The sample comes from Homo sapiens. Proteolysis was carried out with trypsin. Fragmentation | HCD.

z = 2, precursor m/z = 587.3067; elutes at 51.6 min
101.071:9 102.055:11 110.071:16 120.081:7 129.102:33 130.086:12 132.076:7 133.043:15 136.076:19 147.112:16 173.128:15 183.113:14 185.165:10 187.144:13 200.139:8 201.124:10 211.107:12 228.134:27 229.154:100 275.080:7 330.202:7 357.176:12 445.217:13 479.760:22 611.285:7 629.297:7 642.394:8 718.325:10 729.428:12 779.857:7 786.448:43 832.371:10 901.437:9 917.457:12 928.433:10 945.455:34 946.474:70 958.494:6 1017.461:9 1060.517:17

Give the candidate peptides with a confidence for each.
INC[Carbamidomethyl]GSGRVTPI
Confidence in the match: 99%

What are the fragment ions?
y2 (229.154), y9 (946.474), y8 (786.448), b9 (945.455), b2 (228.134), y10 (1060.517), internal VT-CO (173.128), imm. C(cam) (133.043), internal VT-H2O (183.113), b2-NH3 (211.107), y7 (729.428), a9 (917.457), internal VT (201.124), b9-NH3 (928.433), y6 (642.394), a2 (200.139), internal NC[Carbamidomethyl] (275.080), y3 (330.202)

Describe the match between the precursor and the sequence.
Compared with the calculated m/z (587.3059), the error amounts to +1.4 ppm.

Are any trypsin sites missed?
n = 1; after R7.

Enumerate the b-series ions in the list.
b2 and b9.